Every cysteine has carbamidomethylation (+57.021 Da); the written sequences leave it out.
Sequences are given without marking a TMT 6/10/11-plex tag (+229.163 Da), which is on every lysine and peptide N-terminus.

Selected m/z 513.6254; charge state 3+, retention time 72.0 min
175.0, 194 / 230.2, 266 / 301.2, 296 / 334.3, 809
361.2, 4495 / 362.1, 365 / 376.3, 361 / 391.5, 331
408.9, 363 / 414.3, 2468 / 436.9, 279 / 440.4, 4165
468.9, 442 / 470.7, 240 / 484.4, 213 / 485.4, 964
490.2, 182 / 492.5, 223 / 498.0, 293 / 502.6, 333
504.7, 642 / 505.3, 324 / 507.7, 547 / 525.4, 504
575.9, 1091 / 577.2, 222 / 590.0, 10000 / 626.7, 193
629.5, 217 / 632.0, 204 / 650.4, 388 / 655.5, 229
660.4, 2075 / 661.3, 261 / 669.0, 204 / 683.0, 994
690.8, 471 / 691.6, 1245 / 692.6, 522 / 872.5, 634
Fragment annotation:
* 175.0 = y1
* 301.2 = b1
* 334.3 = b4²⁺
* 361.2 = y2
* 362.1 = y2 13C
* 414.3 = b2
* 436.9 = y7²⁺
* 440.4 = b6²⁺
* 468.9 = b7²⁺
* 490.2 = y3
* 525.4 = b8²⁺
* 590.0 = b9²⁺
* 650.4 = b4-NH3
* 660.4 = y5
* 661.3 = y5 13C
* 683.0 = b10²⁺
* 872.5 = y7
Best hit: AIPRPDGIEWR
Confidence: very strong
Alternative assignments: nothing close
Modifications: only the fixed ones
Error: -1.6 ppm
Cleavages seen: 8 of 10
Protein: Poly(A) RNA polymerase GLD2 (TENT2, Q6PIY7)
Residues: 416-426
Taxon: Homo sapiens
Precursor neutral mass: 1537.854 Da
Order not shown by the fragments: P3-R4, P5-D6

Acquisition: The sample originates from Homo sapiens. Conditions of this sample: fraction: 5. Enzyme used for proteolysis: trypsin. Instrument: Orbitrap Fusion Lumos (fragmentation by CID). Fragment masses are of low resolution, good to about 0.5 m/z.